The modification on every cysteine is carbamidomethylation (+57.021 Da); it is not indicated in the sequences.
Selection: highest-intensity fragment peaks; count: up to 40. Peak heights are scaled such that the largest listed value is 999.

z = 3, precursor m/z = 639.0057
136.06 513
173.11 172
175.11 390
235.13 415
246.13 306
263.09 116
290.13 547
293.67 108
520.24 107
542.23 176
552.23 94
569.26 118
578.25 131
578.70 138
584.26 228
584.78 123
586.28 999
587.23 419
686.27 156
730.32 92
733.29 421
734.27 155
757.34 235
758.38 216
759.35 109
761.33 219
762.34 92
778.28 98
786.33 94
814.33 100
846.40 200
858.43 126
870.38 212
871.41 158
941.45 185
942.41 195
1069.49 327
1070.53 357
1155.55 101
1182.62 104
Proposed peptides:
1. SLGVRDEIAQLFPQDAR: 99%
Modifications: none; Explained intensity: 52%; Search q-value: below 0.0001; Protein: Methyltransferase type 11 (Tery_4441, Q10WE6); Protein's organism: Trichodesmium erythraeum; Order not shown by the fragments: S1-L2, G3-V4, R5-E7, P13-Q14
Annotated peaks: 173.11 is a2+, 175.11 is y1+, 246.13 is y2+, 293.67 is y5++, 520.24 is y13+++, 569.26 is y5-NH3+, 586.28 is y5+, 587.23 is y5+ isotope, 733.29 is y6+, 734.27 is y6+ isotope, 757.34 is b7+, 778.28 is b14++, 846.40 is y7+, 858.43 is y15++, 870.38 is b8+, 941.45 is b9+, 1069.49 is b10+, 1182.62 is b11+

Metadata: The sample comes from Trichodesmium erythraeum IMS101. Conditions of this sample: strain: IMS101. For digestion, trypsin was used. The mass spectrometer was Orbitrap Fusion. Fragment masses are of low resolution, good to about 0.5 m/z.